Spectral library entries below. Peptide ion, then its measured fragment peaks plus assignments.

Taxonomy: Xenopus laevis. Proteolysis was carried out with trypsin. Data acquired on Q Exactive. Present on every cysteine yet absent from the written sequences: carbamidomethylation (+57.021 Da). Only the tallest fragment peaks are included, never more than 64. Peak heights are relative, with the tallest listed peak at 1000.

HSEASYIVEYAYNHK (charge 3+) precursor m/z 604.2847
136.0755 <1000> [Y immonium]
675.2721 <494> [b6]
657.2601 <480> [b6-H2O]
133.0854 <415>
336.1566 <317>
795.3723 <294> [y6]
279.0996 <271>
129.1019 <180> [y1-H2O]
494.1981 <172> [b5-H2O]
296.1271 <154>
788.3529 <134> [b7]
770.3452 <133> [b7-H2O]
398.2144 <131> [y3]
225.0978 <123> [b2]
266.1605 <116> [y2-H2O]
778.3135 <106>
632.3140 <99> [y5]
284.1714 <91> [y2]
1638.1854 <89>
569.8235 <86>
235.0836 <81>
130.0862 <80> [y1-NH3]
140.8022 <79>
397.3774 <74>
247.1090 <73>
137.0586 <71>
207.1126 <70>
482.5031 <70>
416.1698 <68>
322.2617 <65>
Confidence: very strong, 99%